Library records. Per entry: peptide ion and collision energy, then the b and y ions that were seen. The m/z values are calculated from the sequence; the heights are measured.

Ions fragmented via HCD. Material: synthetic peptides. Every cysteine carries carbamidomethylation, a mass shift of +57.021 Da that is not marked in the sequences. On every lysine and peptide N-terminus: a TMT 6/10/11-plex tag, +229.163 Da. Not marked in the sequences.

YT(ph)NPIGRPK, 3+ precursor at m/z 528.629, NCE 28
237.168 3 y2^2+
343.729 6 y4^2+
376.276 3 y1
393.234 3 b1
400.271 2 y5^2+
448.798 31 y6^2+
473.328 20 y2
505.819 100 y7^2+
556.279 12 b7^2+
574.248 9 b2
688.290 7 b3

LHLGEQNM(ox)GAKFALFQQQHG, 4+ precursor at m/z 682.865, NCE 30
213.098 58 y2
240.660 12 b2^2+
297.202 8 b3^2+
325.713 33 b4^2+
341.157 8 y3
343.254 12 b1
372.675 4 y6^2+
390.234 50 b5^2+
454.264 71 b6^2+
469.215 12 y4
480.313 75 b2
511.285 75 b7^2+
551.976 21 b11^3+
584.803 38 b8^2+
593.397 21 b3
597.274 12 y5
600.999 25 b12^3+
613.313 17 b9^2+
624.678 42 b13^3+
648.832 8 b10^2+
650.419 25 b4
650.667 4 y15^3+
662.373 50 b14^3+
711.396 8 b15^3+
716.899 25 y10^2+
744.342 38 y6
750.383 8 y18^3+
752.417 17 y11^2+
754.082 12 b16^3+
779.461 42 b5
780.928 100 y12^2+
796.768 8 b17^3+
827.461 12 b11^2+
839.454 8 b18^3+
854.446 33 y13^2+
857.426 29 y7
900.995 4 b12^2+
907.520 17 b6
911.467 46 y14^2+
928.464 21 y8
936.514 12 b13^2+
975.496 8 y15^2+
993.056 12 b14^2+
1021.563 12 b7
1066.590 8 b15^2+
1068.528 12 y17^2+
1075.532 17 y9
1130.619 4 b16^2+

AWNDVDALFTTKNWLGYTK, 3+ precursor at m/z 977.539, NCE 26
301.207 17 b1
376.276 13 y1
477.323 21 y2
487.287 14 b2
601.330 11 b3
697.408 57 y4
716.357 53 b4
810.492 29 y5
835.488 19 y10^2+
911.001 34 b12^2+
930.452 64 b6
965.564 22 y12^2+
968.022 20 b13^2+
996.572 19 y6
1001.082 100 y13^2+
1058.596 22 y14^2+
1061.062 31 b14^2+
1108.130 66 y15^2+
1110.615 19 y7
1117.604 75 b15^2+
1222.665 14 y17^2+
1261.641 14 b9
1278.170 15 b18^2+
1315.705 36 y18^2+

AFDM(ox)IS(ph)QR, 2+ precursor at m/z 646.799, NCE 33
175.119 46 y1
301.207 21 b1
303.178 23 y2
448.276 9 b2
563.303 100 b3
710.338 5 b4
823.422 2 b5

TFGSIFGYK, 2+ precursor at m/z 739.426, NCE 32
331.218 84 b1
376.276 85 y1
478.286 32 b2
535.308 23 b3
539.339 27 y2
596.361 69 y3
622.340 45 b4
735.424 61 b5
743.429 100 y4
856.513 29 y5
882.492 46 b6
939.514 25 b7
943.545 19 y6
1000.567 44 y7
1102.577 16 b8
1147.635 47 y8

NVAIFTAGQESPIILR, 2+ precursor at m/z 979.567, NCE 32
175.119 27 y1
288.203 7 y2
344.213 58 b1
401.287 7 y3
443.282 68 b2
514.319 100 b3
611.424 16 y5
627.403 88 b4
698.456 37 y6
774.471 40 b5
827.499 7 y7
875.519 26 b6
946.556 19 b7
955.557 7 y8
1003.577 9 b8
1012.579 34 y9
1083.616 32 y10
1131.636 10 b9
1184.663 46 y11
1260.679 17 b10
1331.732 78 y12
1347.711 15 b11
1444.816 39 y13
1515.853 55 y14
1557.847 4 b13
1614.921 19 y15
1670.932 3 b14
1784.016 6 b15